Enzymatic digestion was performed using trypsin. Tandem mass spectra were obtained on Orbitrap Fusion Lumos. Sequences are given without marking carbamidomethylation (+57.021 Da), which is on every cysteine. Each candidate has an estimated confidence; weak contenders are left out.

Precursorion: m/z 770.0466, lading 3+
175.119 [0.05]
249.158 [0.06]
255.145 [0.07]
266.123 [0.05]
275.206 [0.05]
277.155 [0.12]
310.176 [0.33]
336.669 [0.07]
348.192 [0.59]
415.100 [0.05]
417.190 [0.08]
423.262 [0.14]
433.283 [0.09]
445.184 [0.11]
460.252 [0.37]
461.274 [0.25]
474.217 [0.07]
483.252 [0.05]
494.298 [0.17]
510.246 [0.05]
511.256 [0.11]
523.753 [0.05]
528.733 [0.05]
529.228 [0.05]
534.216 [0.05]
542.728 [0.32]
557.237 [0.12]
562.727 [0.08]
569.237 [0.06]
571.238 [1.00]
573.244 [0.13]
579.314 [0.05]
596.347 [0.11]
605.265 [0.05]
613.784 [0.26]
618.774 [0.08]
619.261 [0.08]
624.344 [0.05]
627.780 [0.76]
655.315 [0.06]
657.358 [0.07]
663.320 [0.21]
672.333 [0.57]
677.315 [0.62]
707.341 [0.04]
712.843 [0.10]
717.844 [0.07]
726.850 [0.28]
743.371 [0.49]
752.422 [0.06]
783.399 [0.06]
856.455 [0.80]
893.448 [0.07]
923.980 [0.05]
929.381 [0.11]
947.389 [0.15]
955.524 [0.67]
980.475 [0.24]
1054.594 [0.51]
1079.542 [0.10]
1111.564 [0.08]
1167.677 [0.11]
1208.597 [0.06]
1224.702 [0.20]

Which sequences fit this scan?
SGYHQSASEHGLVVIAPDTSPR (prob. 0.99)

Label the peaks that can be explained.
* 175.119 = y1
* 255.145 = y2-NH3
* 266.123 = internal HQ
* 336.669 = y6^2
* 417.190 = a4
* 445.184 = b4
* 460.252 = y4
* 534.216 = b10-NH3^2
* 542.728 = b10^2
* 562.727 = b11-NH3^2
* 571.238 = b11^2
* 573.244 = b5
* 618.774 = b12-H2O^2
* 619.261 = b12-NH3^2
* 627.780 = b12^2
* 672.333 = y6
* 677.315 = b13^2
* 717.844 = b14-H2O^2
* 726.850 = b14^2
* 743.371 = y7
* 783.399 = b15^2
* 856.455 = y8
* 923.980 = y18-NH3^2
* 929.381 = b9-H2O
* 947.389 = b9
* 955.524 = y9
* 1054.594 = y10
* 1167.677 = y11
* 1224.702 = y12

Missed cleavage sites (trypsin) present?
None present.

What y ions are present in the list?
y1, y4, y6, y7, y8, y9, y10, y11 and y12.